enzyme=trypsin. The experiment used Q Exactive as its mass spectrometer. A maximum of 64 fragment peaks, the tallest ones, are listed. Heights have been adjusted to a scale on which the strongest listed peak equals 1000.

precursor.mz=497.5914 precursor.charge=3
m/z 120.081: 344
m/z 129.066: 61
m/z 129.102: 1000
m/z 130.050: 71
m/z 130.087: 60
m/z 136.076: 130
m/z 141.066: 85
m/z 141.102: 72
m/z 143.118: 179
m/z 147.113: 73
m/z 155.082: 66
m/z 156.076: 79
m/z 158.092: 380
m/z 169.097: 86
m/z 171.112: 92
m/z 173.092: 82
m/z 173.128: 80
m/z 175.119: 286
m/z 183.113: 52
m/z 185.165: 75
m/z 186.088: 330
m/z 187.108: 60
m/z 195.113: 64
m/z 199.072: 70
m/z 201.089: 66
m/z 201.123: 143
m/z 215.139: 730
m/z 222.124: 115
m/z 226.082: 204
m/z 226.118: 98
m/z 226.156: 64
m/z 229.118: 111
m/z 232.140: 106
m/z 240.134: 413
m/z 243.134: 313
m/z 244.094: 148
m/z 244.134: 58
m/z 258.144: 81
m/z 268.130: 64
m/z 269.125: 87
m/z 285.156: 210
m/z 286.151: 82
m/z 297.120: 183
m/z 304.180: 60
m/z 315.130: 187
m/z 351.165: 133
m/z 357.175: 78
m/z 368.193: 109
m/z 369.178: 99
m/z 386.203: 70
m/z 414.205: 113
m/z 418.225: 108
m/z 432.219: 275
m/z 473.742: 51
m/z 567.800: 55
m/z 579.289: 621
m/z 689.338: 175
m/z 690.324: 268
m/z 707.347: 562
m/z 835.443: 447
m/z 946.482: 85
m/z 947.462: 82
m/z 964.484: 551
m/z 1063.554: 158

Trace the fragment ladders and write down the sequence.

A neutral mass of 1489.752 Da follows from the precursor at m/z 497.5914 with charge 3+.

y series | from C-terminus | start H2O + H+ (19.018):
y1 175.119: +156.101 = R
y2 232.140: +57.021 = G
y4 432.219: +200.079 = a gap that may be A + E, or C + P (this step gives no order)
y5 579.289: +147.070 = F
y6 707.347: +128.058 = Q
y7 835.443: +128.096 = K
y8 964.484: +129.041 = E
y9 1063.554: +99.070 = V
The last y ion falls 427.21 short of MH+, which corresponds to a gap, left open

b series | from N-terminus | start H+ (1.007):
b2 243.134: +242.127 = a gap that may be E + L/I, or K + N (this step gives no order)
b3 357.175: +114.041 = N

b 357.175 plus y 1063.554 differs from the neutral mass plus two protons by 71.04 = A

Putting the steps together: <gap 242.127>NAVEKQF<gap 200.079>GR. This is not a full sequence.

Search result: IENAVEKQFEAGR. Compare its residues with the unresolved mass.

242.127 = IE (calculated 242.127)
200.079 = EA (calculated 200.080)
Whole peptide: calculated 1489.753 Da, measured 1489.752.

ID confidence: 0.99
Assigned peaks: 215.139: a2 | 579.289: y5 | 707.347: y6 | 964.484: y8 | 835.443: y7 | 240.134: internal EK-H2O | 158.092: y1-NH3 | 120.081: Imm-F | 186.088: internal NA | 243.134: b2 | 175.119: y1 | 432.219: y4 | 690.324: y6-NH3 | 285.156: internal NAV | 226.082: internal EN-H2O | 315.130: internal ENA | 297.120: internal ENA-H2O | 143.118: internal AV-CO | 689.338: y12²⁺ | 1063.554: y9 | 244.094: internal EN | 201.123: internal VE-CO | 229.118: internal VE | 368.193: internal EKQ-H2O | 418.225: y7²⁺ | 232.140: y2 | 171.112: internal AV | 946.482: y8-H2O | 286.151: y3-NH3 | 947.462: y8-NH3 | 173.092: internal EA-CO | 258.144: internal EK | 357.175: b3 | 386.203: internal EKQ | 201.089: internal EA | 129.066: internal AG | 567.800: y10²⁺ | 473.742: y8-H2O²⁺